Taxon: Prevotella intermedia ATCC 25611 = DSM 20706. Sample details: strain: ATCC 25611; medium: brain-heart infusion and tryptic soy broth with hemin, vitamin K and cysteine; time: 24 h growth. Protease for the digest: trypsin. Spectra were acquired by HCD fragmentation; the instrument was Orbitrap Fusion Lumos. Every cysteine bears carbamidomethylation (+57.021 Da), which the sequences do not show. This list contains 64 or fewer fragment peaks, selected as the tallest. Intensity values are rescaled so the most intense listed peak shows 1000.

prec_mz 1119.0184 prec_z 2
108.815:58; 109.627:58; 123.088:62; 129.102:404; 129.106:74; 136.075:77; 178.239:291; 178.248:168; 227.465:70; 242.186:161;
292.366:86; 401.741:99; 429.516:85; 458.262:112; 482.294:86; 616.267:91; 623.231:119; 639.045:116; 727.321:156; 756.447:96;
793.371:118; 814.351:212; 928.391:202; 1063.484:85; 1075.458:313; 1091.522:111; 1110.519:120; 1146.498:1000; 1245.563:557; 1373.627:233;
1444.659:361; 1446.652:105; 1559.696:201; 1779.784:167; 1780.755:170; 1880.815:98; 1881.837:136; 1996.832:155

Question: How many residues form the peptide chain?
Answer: 20 residues long.

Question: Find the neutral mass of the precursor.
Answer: It comes to 2236.022 Da, via (m/z − 1.00728) × 2.

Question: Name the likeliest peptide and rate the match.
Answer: {"LKN[+0.9840]TGYDAQVAFNSGNSMYR": "90%"}

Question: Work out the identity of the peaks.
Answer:
- 136.075: imm Y
- 242.186: b2
- 458.262: b4
- 727.321: y6
- 793.371: b7
- 814.351: y7
- 928.391: y8
- 1075.458: y9
- 1091.522: b10
- 1146.498: y10
- 1245.563: y11
- 1373.627: y12
- 1444.659: y13
- 1559.696: y14
- 1779.784: y16
- 1880.815: y17
- 1881.837: b18-H2O

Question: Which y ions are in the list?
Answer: y6, y7, y8, y9, y10, y11, y12, y13, y14, y16 and y17.

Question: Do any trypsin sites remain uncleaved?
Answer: Cleavage did not occur after K2; the total is 1.

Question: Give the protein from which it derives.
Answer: SPOR domain-containing protein (PIOMA14_I_0526, A0A0S3UHU6), residues 129 to 148; it is shared, with other genes numbering 6.